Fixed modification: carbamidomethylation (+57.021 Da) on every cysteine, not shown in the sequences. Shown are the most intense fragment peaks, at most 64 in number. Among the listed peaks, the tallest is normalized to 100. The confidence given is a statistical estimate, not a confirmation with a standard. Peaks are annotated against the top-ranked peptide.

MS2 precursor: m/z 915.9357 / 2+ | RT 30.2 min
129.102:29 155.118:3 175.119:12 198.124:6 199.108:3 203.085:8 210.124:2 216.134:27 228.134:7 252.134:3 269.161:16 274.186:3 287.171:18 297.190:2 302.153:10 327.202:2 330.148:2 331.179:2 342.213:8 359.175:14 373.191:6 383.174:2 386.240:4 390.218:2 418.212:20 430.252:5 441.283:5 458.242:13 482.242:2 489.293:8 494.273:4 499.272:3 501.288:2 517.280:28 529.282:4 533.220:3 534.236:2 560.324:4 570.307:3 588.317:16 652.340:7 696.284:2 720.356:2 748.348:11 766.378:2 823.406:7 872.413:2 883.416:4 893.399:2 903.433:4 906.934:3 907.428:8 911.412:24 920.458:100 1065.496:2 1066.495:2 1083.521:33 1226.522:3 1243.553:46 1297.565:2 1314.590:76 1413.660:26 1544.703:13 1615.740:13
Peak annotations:
175.119  y1
198.124  b2-H2O
199.108  b2-NH3
203.085  int(AM)
216.134  b2
269.161  b3-H2O
274.186  y2
287.171  b3
302.153  int(AMV)
331.179  int(KAM)
373.191  int(AMVA)
390.218  a4
418.212  b4
494.273  y4
499.272  b5-H2O
517.280  b5
560.324  a6
570.307  b6-H2O
588.317  b6
652.340  y6
720.356  a7
748.348  b7
766.378  y7
823.406  y8
872.413  y16^2+
883.416  a8
893.399  b8-H2O
903.433  y9-NH3
906.934  parent-H2O^2+
907.428  parent-NH3^2+
911.412  b8
920.458  y9
1066.495  y10-NH3
1083.521  y10
1226.522  y11-NH3
1243.553  y11
1297.565  y12-NH3
1314.590  y12
1413.660  y13
1544.703  y14
1615.740  y15
Leading candidate: SKAMVACYPGNGTGYVR
Confidence: 99%
Close rivals: none close
PTMs: only the fixed ones
Formula: C78H123N23O24S2
Mass error: +0.9 ppm
Bonds covered: 14 of 16
Protein match: Prolyl hydroxylase EGLN3 (EGLN3, Q9H6Z9)
Location: 118-134
Order not shown by the fragments: G12-T13, G14-Y15

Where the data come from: Sample origin: Homo sapiens. Conditions of this sample: strain: HEK293T; medium: DMEM with 10% fetal calf serum and 2 mM glutamine; method: Q Exactive, HCD, label-free. The proteins had been digested by trypsin. Fragmentation mode: HCD.